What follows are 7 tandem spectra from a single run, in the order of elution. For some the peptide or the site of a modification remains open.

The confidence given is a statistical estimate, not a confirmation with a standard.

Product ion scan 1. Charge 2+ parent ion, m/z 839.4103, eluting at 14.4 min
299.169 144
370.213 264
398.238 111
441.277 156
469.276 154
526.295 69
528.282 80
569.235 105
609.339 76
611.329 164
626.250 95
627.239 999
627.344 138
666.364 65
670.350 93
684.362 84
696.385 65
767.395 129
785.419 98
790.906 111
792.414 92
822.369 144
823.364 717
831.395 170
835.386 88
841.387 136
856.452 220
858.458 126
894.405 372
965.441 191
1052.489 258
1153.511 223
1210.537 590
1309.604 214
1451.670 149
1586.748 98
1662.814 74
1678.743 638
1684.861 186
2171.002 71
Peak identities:
m/z 626.25: y5
m/z 822.37: y7 +PV
m/z 299.17: b3 +VQA
m/z 370.21: b4 +A
m/z 469.28: b5 +V
m/z 526.30: b6 +G
m/z 627.34: b7 +T
m/z 785.42: b9 +SA
m/z 856.45: b10 +A
m/z 609.34: b7-H2O
m/z 767.40: b9-H2O
m/z 441.28: a5
Sequence: VQAAVGTSAAPVPSDNH[+57.0215]
How sure: weak, 50%
Could also be: VQAAVGTSAAPVPSD[+57.0215]NH, very weak, 20%
The fragments leave the site open.

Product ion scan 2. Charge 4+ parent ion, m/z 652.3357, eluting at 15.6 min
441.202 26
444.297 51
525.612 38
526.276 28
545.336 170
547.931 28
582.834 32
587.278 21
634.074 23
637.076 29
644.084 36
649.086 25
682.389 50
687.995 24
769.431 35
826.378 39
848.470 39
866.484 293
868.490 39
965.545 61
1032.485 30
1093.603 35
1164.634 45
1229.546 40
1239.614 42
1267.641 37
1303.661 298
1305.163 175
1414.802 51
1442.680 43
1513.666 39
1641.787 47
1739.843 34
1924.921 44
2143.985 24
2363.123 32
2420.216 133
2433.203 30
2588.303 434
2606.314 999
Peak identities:
m/z 444.30: y4
m/z 545.34: y5 +T
m/z 682.39: y6 +H
m/z 769.43: y7 +S
m/z 866.48: y8 +P
m/z 965.55: y9 +V
m/z 1093.60: y10 +Q
m/z 1164.63: y11 +A
m/z 582.83: y11++
m/z 1414.80: y13 +HL
m/z 525.61: y14+++ +C[+57.0215]
m/z 1239.61: y21++
m/z 1032.49: b8
m/z 1442.68: b11 +C[+57.0215]HL
m/z 1641.79: b13 +AQ
m/z 547.93: b13+++
m/z 1924.92: b16 +VPS
m/z 688.00: b17+++ +H
m/z 848.47: y8-H2O
m/z 2363.12: y20-H2O
m/z 1303.66: prec++
m/z 2606.31: prec
Sequence: KPVDEYK[+57.0215]DC[+57.0215]HLAQVPSHTVVAR
How sure: very weak, 20%
Could also be: KPVDEYKD[+57.0215]C[+57.0215]HLAQVPSHTVVAR, very weak, 10%; KPVD[+57.0215]EYKDC[+57.0215]HLAQVPSHTVVAR, very weak, 10%; KPVDE[+57.0215]YKDC[+57.0215]HLAQVPSHTVVAR, very weak, 10%
The fragments leave the site open.

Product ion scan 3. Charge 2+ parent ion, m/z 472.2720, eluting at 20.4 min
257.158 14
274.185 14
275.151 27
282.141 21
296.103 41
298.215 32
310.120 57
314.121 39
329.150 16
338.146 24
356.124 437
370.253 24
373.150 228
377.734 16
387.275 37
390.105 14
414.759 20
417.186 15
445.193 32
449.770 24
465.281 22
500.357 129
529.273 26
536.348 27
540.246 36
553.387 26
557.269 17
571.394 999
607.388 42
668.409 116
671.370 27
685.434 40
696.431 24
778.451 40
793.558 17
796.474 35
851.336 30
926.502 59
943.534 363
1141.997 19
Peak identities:
m/z 274.19: y2 +VR
m/z 387.28: y3 +L
m/z 500.36: y4 +L
m/z 571.39: y5 +A
m/z 685.43: y6 +N
m/z 796.47: y7 +Q[-17.0265]
m/z 373.15: b3 +FQ[-17.0265]N
m/z 557.27: b5 +AL
m/z 257.16: y2-NH3
m/z 668.41: y6-NH3
m/z 356.12: b3-NH3
m/z 540.25: b5-NH3
m/z 529.27: a5
m/z 943.53: prec
m/z 298.22: int. ALL
Sequence: FQ[-17.0265]NALLVR
How sure: moderate, 65%

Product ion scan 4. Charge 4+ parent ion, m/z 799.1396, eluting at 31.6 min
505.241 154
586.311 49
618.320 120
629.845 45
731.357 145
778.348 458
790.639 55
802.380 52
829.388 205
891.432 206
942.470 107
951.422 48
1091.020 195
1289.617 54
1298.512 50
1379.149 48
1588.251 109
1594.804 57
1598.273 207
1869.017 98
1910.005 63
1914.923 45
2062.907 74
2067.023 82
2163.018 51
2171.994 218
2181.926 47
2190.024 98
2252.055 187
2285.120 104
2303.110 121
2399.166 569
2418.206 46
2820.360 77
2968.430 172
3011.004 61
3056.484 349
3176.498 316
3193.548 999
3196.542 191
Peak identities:
m/z 505.24: y4
m/z 618.32: y5 +L
m/z 778.35: y6 +C[+57.0215]
m/z 891.43: y7 +L
m/z 2067.02: y16
m/z 1091.02: y17++ +N
m/z 2252.06: y18 +A
m/z 3056.48: y25
m/z 829.39: b7
m/z 942.47: b8 +L
m/z 2190.02: b18
m/z 2303.11: b19 +L
m/z 2163.02: y17-H2O
m/z 2171.99: b18-H2O
m/z 2285.12: b19-H2O
m/z 2399.17: b20-NH3
m/z 3193.55: prec
Sequence: HSTIFENLANK[+57.0215]ADRDQYELLC[+57.0215]LDNTR
How sure: very weak, 15%
Could also be: HSTIFENLANKAD[+57.0215]RDQYELLC[+57.0215]LDNTR, very weak, 10%; HSTIFENLANKADRD[+57.0215]QYELLC[+57.0215]LDNTR, very weak, 10%; HSTIFENLANKADRDQYE[+57.0215]LLC[+57.0215]LDNTR, very weak, 5%
The fragments leave the site open.

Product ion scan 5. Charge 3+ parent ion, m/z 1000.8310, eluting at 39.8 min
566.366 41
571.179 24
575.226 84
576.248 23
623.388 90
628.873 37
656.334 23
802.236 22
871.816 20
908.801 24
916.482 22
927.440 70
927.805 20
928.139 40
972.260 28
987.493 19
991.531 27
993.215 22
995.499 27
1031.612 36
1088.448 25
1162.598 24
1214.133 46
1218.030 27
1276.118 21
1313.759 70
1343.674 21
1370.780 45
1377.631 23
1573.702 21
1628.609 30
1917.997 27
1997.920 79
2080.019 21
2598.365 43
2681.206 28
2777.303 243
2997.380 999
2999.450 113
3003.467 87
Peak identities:
m/z 566.37: y5
m/z 628.87: y11++
m/z 1313.76: y12 +G
m/z 1370.78: y13 +G
m/z 575.23: b5
Sequence: YGPPC[+57.0215]PSC[+57.0215]PAPE[+57.0215]FLGGPSVFLFPPKPK
How sure: very weak, 25%

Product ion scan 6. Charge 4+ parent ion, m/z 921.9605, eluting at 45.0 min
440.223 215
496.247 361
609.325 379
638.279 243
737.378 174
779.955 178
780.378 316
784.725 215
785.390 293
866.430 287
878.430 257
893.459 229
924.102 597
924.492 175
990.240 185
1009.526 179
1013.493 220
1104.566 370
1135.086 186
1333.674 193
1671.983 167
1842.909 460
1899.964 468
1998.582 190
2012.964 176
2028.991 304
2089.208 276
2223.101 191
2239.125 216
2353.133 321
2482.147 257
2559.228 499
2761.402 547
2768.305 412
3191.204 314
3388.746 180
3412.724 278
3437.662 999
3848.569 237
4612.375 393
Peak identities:
m/z 496.25: y4
m/z 609.33: y5 +L
m/z 737.38: y6 +Q
m/z 866.43: y7 +E
m/z 1013.49: y8 +F
m/z 3437.66: y28
m/z 638.28: b5
m/z 1333.67: b11
m/z 893.46: b15++
m/z 1135.09: b19++
Sequence: VFDEFKPLVEEPQNLIKQNC[+57.0215]ELFEQLGEYK at M+1
How sure: weak, 60%
Could also be: VFDEFKPLVEEPQNLIKQN[+0.9840]C[+57.0215]ELFEQLGEYK, very weak, 15%; VFDEFKPLVEEPQNLIKQ[+0.9840]NC[+57.0215]ELFEQLGEYK, very weak, 5%

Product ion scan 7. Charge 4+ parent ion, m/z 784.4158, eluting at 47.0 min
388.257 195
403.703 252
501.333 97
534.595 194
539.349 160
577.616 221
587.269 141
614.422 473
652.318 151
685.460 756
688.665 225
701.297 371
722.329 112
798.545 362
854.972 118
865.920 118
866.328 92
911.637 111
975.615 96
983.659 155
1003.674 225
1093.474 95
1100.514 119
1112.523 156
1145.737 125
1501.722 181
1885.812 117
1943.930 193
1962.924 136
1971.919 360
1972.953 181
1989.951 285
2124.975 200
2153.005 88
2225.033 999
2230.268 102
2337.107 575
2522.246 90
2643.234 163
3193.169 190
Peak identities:
m/z 388.26: y3 +QLK
m/z 501.33: y4 +L
m/z 614.42: y5 +L
m/z 685.46: y6 +A
m/z 798.55: y7 +L
m/z 911.64: y8 +L
m/z 1145.74: y10 +YA
m/z 701.30: b5
m/z 534.60: b13+++
m/z 865.92: b14++ +E
m/z 577.62: b14+++
m/z 1989.95: b17 +ATS
m/z 2153.01: b18 +Y
m/z 1112.52: b19++ +A
m/z 2337.11: b20 +L
m/z 1971.92: b17-H2O
Sequence: NRWEDPGKQLYN[+0.9840]VEATSYALLALLQLK
How sure: moderate, 65%
Could also be: NRWEDPGKQ[+0.9840]LYNVEATSYALLALLQLK, very weak, 5%
The fragments leave the site open.

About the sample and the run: Taxonomy: Homo sapiens. Enzyme: trypsin. MS used: maXis.